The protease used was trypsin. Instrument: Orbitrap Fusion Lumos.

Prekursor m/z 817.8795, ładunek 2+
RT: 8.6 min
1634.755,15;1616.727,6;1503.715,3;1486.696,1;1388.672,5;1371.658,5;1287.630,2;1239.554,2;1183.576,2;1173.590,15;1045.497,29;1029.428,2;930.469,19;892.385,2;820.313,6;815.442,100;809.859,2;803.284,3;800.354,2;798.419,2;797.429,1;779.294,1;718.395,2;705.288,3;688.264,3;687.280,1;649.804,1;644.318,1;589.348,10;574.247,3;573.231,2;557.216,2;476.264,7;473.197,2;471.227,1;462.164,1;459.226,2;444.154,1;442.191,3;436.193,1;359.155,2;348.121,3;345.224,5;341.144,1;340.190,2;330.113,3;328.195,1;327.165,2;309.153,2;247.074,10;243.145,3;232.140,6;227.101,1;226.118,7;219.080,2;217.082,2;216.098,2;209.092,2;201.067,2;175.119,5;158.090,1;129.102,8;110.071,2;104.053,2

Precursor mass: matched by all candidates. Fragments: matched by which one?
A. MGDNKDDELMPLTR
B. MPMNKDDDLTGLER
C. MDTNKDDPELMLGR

Chosen: C (MDTNKDDPELMLGR).

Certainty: confident
Explained peaks:
104.053,immonium M
158.090,y1-NH3
175.119,y1
209.092,internal-PE-H2O
216.098,internal-TN
217.082,internal-DT
219.080,a2
227.101,internal-PE
232.140,y2
243.145,internal-NK
247.074,b2
328.195,y3-NH3
330.113,b3-H2O
345.224,y3
348.121,b3
359.155,internal-KDD
444.154,b4-H2O
462.164,b4
471.227,internal-PELM
473.197,internal-NKDD
476.264,y4
573.231,b5-NH3
589.348,y5
644.318,y11++
687.280,b6-H2O
688.264,b6-NH3
705.288,b6
718.395,y6
797.429,y7-H2O
798.419,y7-NH3
803.284,b7-NH3
815.442,y7
820.313,b7
930.469,y8
1045.497,y9
1173.590,y10
1287.630,y11
1371.658,y12-NH3
1388.672,y12
1503.715,y13
1634.755,precursor